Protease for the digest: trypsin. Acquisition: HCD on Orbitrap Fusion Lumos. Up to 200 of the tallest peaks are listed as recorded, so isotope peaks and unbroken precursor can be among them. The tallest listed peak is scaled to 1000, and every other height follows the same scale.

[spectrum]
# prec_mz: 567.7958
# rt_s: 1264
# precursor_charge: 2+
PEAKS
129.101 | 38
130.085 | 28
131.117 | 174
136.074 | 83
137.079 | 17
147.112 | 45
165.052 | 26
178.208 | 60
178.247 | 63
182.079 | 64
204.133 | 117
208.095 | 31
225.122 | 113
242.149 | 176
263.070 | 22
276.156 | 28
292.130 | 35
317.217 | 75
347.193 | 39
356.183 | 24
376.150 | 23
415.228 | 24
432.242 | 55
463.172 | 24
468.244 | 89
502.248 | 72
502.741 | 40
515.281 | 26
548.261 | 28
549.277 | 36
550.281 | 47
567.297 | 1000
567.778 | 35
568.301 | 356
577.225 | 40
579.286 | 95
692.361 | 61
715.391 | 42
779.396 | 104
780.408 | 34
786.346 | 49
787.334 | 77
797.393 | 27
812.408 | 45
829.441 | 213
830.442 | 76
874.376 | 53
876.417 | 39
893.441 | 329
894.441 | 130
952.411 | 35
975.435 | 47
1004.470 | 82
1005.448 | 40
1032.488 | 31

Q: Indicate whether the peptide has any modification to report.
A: The answer is yes: oxidation on M6.

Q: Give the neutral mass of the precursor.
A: 1133.577 Da; that is (m/z − 1.00728) times 2.

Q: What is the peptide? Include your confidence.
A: {"LQNSLM[+15.9949]DIGK": 0.99}

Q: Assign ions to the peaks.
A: y1-H2O (129.101), y1-NH3 (130.085), y1 (147.112), y2 (204.133), b2-NH3 (225.122), b2 (242.149), int(M[+15.9949]D) (263.070), y3 (317.217), int(LM[+15.9949]D) (376.150), y4 (432.242), y9-H2O²⁺ (502.248), y9-NH3²⁺ (502.741), y5-CH4SO (515.281), y6 (692.361), y7-CH4SO (715.391), y7 (779.396), y8-CH4SO (829.441), y8-CH4SO isotope (830.442), y8-NH3 (876.417), y8 (893.441), y8 isotope (894.441), y9-NH3 (1004.470)

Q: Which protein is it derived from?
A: Chaperone protein dnaK (dnaK, Q06W39), residues 585 to 594.

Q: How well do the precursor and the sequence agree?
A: We calculate m/z 567.7948, so the error is +1.8 ppm.

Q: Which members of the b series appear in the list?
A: b2.

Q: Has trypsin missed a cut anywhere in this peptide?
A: Missed cleavages: none.